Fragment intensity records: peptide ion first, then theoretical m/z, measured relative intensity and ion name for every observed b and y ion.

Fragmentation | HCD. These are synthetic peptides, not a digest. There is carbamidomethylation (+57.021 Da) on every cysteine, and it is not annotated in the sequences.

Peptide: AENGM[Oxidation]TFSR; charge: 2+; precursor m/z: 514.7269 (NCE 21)
(175.119, 8) <y1>
(201.087, 60) <b2>
(262.151, 12) <y2>
(315.130, 8) <b3>
(372.151, 3) <b4>
(409.219, 12) <y3>
(414.687, 50) <y7 2+>
(479.208, 15) <y8 2+>
(510.267, 19) <y4>
(519.187, 7) <b5>
(657.302, 9) <y5>
(714.324, 32) <y6>
(828.367, 100) <y7>

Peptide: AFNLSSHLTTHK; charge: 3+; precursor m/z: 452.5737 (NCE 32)
(147.113, 40) <y1>
(219.113, 59) <b2>
(284.172, 27) <y2>
(333.156, 16) <b3>
(368.709, 31) <y6 2+>
(385.219, 18) <y3>
(412.225, 25) <y7 2+>
(455.741, 76) <y8 2+>
(486.267, 51) <y4>
(512.283, 54) <y9 2+>
(569.304, 72) <y10 2+>
(599.351, 46) <y5>
(642.838, 17) <y11 2+>
(736.410, 32) <y6>
(823.442, 44) <y7>
(910.474, 100) <y8>
(1023.558, 10) <y9>

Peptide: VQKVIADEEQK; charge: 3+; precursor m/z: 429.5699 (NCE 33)
(147.113, 32) <y1>
(228.134, 46) <b2>
(275.171, 52) <y2>
(320.213, 6) <b6 2+>
(324.645, 1) <y5 2+>
(356.229, 46) <b3>
(360.164, 1) <y6 2+>
(377.727, 2) <b7 2+>
(404.214, 23) <y3>
(455.298, 47) <b4>
(530.288, 14) <y9 2+>
(533.257, 52) <y4>
(568.382, 7) <b5>
(594.317, 2) <y10 2+>
(639.419, 2) <b6>
(648.284, 73) <y5>
(719.321, 100) <y6>
(832.405, 54) <y7>
(931.473, 36) <y8>
(1059.568, 2) <y9>

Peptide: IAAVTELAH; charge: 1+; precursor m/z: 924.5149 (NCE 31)
(156.077, 100) <y1>
(227.114, 48) <y2>
(256.166, 29) <b3>
(340.198, 47) <y3>
(456.282, 14) <b5>
(469.241, 20) <y4>
(570.288, 42) <y5>
(585.324, 68) <b6>
(669.357, 16) <y6>
(698.408, 19) <b7>
(740.394, 15) <y7>

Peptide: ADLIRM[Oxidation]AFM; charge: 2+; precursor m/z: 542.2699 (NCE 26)
(150.058, 66) <y1>
(187.071, 14) <b2>
(297.127, 46) <y2>
(300.155, 28) <b3>
(358.692, 10) <b6 2+>
(368.164, 2) <y3>
(394.210, 30) <b7 2+>
(413.239, 6) <b4>
(449.238, 18) <y7 2+>
(467.744, 28) <b8 2+>
(515.199, 3) <y4>
(569.341, 9) <b5>
(671.300, 48) <y5>
(716.376, 12) <b6>
(784.384, 34) <y6>
(787.413, 100) <b7>
(897.469, 19) <y7>
(934.482, 93) <b8>
(1012.495, 6) <y8>

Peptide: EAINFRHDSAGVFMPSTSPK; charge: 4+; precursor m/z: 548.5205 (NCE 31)
(147.113, 7) <y1>
(201.087, 3) <b2>
(244.166, 15) <y2>
(308.669, 47) <y6 2+>
(331.198, 3) <y3>
(374.189, 3) <y7 2+>
(432.245, 5) <y4>
(492.238, 3) <b8 2+>
(519.277, 16) <y5>
(535.754, 4) <b9 2+>
(571.273, 6) <b10 2+>
(599.784, 82) <b11 2+>
(616.330, 100) <y6>
(649.318, 89) <b12 2+>
(664.332, 2) <y18 3+>
(722.852, 45) <b13 2+>
(731.383, 3) <b6>
(747.371, 5) <y7>
(788.372, 3) <b14 2+>
(868.442, 1) <b7>
(894.439, 1) <y8>
(983.469, 1) <b8>
(1198.560, 3) <b11>
(1297.628, 3) <b12>
(1444.697, 2) <b13>

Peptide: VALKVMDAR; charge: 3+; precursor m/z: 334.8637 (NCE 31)
(171.113, 5) <b2>
(175.119, 14) <y1>
(246.156, 100) <y2>
(360.197, 20) <y6 2+>
(361.183, 11) <y3>
(412.292, 8) <b4>
(416.739, 4) <y7 2+>
(452.258, 4) <y8 2+>
(492.223, 37) <y4>
(591.292, 78) <y5>
(719.387, 32) <y6>
(832.471, 1) <y7>

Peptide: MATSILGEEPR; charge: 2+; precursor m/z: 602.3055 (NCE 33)
(175.119, 5) <y1>
(203.085, 27) <b2>
(272.172, 40) <y2>
(304.133, 13) <b3>
(391.165, 4) <b4>
(401.214, 11) <y3>
(504.249, 3) <b5>
(530.257, 7) <y4>
(587.278, 88) <y5>
(700.362, 100) <y6>
(813.446, 23) <y7>
(900.479, 31) <y8>
(1001.526, 30) <y9>
(1072.563, 9) <y10>

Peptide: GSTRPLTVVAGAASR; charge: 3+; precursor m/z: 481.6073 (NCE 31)
(175.119, 9) <y1>
(262.151, 3) <y2>
(266.646, 3) <y6 2+>
(333.188, 12) <y3>
(357.201, 5) <b7 2+>
(402.210, 5) <b4>
(404.225, 14) <y4>
(406.735, 14) <b8 2+>
(456.269, 6) <b9 2+>
(461.247, 100) <y5>
(491.788, 1) <b10 2+>
(532.284, 84) <y6>
(612.346, 5) <b6>
(631.352, 25) <y7>
(649.881, 1) <y13 2+>
(713.394, 21) <b7>
(730.421, 2) <y8>
(812.462, 48) <b8>
(911.531, 10) <b9>

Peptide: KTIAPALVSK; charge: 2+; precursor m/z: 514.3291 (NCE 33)
(147.113, 18) <y1>
(230.150, 13) <b2>
(234.145, 51) <y2>
(307.697, 4) <y6 2+>
(333.213, 24) <y3>
(343.234, 4) <b3>
(414.271, 12) <b4>
(446.297, 15) <y4>
(517.334, 4) <y5>
(582.361, 12) <b6>
(614.387, 100) <y6>
(685.424, 60) <y7>
(695.445, 21) <b7>
(794.513, 9) <b8>
(798.508, 57) <y8>
(881.545, 12) <b9>
(899.556, 54) <y9>

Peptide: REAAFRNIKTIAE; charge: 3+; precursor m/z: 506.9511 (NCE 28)
(148.060, 67) <y1>
(219.098, 83) <y2>
(479.764, 17) <b8 2+>
(543.812, 50) <b9 2+>
(594.336, 33) <b10 2+>
(650.878, 100) <b11 2+>
(686.396, 67) <b12 2+>